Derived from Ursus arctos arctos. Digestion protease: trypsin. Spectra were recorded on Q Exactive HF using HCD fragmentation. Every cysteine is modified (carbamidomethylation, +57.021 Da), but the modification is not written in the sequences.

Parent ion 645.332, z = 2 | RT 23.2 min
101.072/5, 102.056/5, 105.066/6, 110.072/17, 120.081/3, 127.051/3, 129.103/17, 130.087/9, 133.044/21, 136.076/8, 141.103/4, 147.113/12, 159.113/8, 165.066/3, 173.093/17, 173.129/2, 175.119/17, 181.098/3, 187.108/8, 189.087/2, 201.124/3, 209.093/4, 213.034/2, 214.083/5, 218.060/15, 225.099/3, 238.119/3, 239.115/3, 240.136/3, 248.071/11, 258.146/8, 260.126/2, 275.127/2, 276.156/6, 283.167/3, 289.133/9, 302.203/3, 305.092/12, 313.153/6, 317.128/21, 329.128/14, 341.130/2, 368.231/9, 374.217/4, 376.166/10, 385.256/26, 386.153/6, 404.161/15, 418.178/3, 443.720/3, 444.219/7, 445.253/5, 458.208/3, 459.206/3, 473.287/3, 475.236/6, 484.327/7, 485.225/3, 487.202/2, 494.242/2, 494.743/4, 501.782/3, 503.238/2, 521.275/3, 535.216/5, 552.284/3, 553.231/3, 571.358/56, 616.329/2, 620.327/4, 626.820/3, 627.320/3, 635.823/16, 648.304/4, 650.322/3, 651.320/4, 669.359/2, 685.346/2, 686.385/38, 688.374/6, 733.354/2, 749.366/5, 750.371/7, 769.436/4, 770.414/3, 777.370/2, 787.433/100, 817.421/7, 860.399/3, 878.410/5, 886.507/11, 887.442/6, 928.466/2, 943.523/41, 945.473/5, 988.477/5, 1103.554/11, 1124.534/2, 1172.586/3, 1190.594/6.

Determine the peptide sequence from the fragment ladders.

The precursor's neutral mass is 1288.649 Da, given m/z 645.332 and charge 2+.

y ions in order from the C-terminus, measured from water plus a proton (19.018):
y1 175.119: +156.101 = R
y3 385.256: +210.137 = possibly L/I + P
y4 484.327: +99.071 = V
y5 571.358: +87.031 = S
y6 686.385: +115.027 = maybe D
y7 787.433: +101.048 = T
y8 886.507: +99.074 = V
y9 943.523: +57.016 = G
y10 1103.554: +160.031 = C(+57.02)
y11 1190.594: +87.040 = S
MH+ exceeds the last y ion by 99.06, corresponding to V

With a proton (1.007) as the starting point, the b ladder from the N-terminus reads:
b2 187.108: +186.101 = possibly S + V
b4 404.161: +217.053 = possibly C(+57.02) + G

The steps fix VSCGVT(115.027 Da)SV(210.137 Da)R, where a mass stands for residues that they leave open.

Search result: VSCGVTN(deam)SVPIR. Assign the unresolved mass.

The gap of 115.027 is N(deam), calculated 115.027.
The gap of 210.137 is PI, calculated 210.137.
Total: 1288.645 Da calculated, 1288.649 Da from the precursor.

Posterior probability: 0.99
Interpreted peaks:
mz,ion
133.04,imm(C(cam))
159.11,a2
173.13,internal VT-CO
175.12,y1
187.11,b2
201.12,internal VT
218.06,internal CG
240.14,internal GVT-H2O
248.07,internal SC
258.15,internal GVT
305.09,internal SCG
317.13,internal CGV
329.13,b3-H2O
368.23,y3-NH3
376.17,a4
385.26,y3
386.15,b4-H2O
404.16,b4
418.18,internal CGVT
484.33,y4
552.28,y10^2
571.36,y5
669.36,y6-NH3
686.39,y6
770.41,y7-NH3
787.43,y7
886.51,y8
943.52,y9
1103.55,y10
1172.59,y11-H2O
1190.59,y11